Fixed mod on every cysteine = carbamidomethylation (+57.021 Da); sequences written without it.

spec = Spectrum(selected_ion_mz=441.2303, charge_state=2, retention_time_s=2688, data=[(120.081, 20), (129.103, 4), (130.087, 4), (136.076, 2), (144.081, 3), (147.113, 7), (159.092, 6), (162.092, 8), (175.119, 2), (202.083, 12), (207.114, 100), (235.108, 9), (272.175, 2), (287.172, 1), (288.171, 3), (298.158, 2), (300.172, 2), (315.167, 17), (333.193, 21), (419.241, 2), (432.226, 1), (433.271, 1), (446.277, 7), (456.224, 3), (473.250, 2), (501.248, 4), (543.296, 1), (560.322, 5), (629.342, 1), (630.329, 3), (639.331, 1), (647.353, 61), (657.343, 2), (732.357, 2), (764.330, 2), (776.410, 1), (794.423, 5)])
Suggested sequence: SFSNLWK
Certainty: firm
Precursor mass error: +2.0 ppm; Matched intensity: 89%; Protein: Zinc finger protein 574 (ZNF574, Q6ZN55); Residues: 833-839; Species: Homo sapiens; Order not fixed by the main ion series: none
Labelled peaks:
m/z 207.114: a2+
m/z 647.353: y5+
m/z 333.193: y2+
m/z 120.081: Imm-F
m/z 315.167: int(SNL)
m/z 202.083: int(SN)
m/z 235.108: b2+
m/z 147.113: y1+
m/z 446.277: y3+
m/z 159.092: Imm-W
m/z 560.322: y4+
m/z 794.423: y6+
m/z 130.087: y1-NH3+
m/z 129.103: y1-H2O+
m/z 501.248: int(SNLW)
m/z 630.329: y5-NH3+
m/z 300.172: int(LW)
m/z 272.175: int(LW-CO)
m/z 629.342: y5-H2O+
m/z 432.226: precursor-H2O++
m/z 776.410: y6-H2O+
m/z 543.296: y4-NH3+

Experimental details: Species of origin: Homo sapiens. The sample was digested using trypsin. Precursors were fragmented using HCD.